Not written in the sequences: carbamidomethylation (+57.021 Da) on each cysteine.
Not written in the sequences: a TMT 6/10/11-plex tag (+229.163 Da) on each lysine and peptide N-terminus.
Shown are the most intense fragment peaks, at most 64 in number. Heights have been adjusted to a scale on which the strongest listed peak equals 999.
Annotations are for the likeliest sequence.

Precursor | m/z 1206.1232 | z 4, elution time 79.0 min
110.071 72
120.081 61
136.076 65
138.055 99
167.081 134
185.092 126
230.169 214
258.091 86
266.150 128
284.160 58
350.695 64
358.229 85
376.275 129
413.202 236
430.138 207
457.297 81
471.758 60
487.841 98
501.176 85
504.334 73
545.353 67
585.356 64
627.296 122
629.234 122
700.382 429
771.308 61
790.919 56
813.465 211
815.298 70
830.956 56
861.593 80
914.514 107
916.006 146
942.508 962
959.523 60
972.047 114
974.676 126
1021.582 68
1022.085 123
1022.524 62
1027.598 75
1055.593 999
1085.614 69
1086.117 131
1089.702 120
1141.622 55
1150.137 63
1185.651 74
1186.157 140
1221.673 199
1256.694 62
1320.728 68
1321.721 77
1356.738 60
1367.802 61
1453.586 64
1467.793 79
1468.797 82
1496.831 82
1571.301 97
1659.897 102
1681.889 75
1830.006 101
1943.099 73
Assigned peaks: imm Y 136.076; int. PS-H2O 167.081; int. PS 185.092; cleaved tag 230.169; int. PC 258.091; int. PSV-H2O 266.150; int. PSV 284.160; b1 358.229; y1 376.275; int. PSVE 413.202; int. DPCG 430.138; b2 457.297; y4++ 487.841; int. PCGDA 501.176; y2 504.334; y5++ 545.353; b3 585.356; int. PSVEVD 627.296; int. PCGDAQ 629.234; b4 700.382; b5 813.465; y3 861.593; a6 914.514; b6 942.508; y12++ 972.047; y4 974.676; y13++ 1021.582; y13++ isotope 1022.085; a7 1027.598; b7 1055.593; y15++ 1085.614; y15++ isotope 1086.117; y5 1089.702; y16-NH3++ 1141.622; y16++ 1150.137; y17++ 1185.651; y17++ isotope 1186.157; b9-H2O 1221.673; y19++ 1256.694; y20++ 1320.728; b10-NH3 1321.721; y7 1367.802; b11 1467.793; b11 isotope 1468.797; y8 1496.831; y9 1659.897; b13 1681.889; y11 1830.006; y12 1943.099
Suggested sequence: QVQDLELPSVEVDPCGDAQAAAEGAVLGLYEYDDLKQK
Estimated confidence: almost certain
Mods: only the fixed ones; Molecular formula: C203[13C]12H341N48[15N]3O71S; Calculated mass: 4820.4675 Da; Explained intensity: 87%; Bond coverage: 25 of 37; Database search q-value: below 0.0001; Protein's organism: Mus musculus; Precursor neutral mass: 4820.464 Da; Order not fixed by the main ion series: P8-E11, V12-D13, P14-A18, G24-A25, G28-L29, Y32-D33

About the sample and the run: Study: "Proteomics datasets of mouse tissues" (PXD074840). The sample is from Mus musculus. The digest was prepared with trypsin. Instrument = Orbitrap Exploris 240; fragmentation = HCD.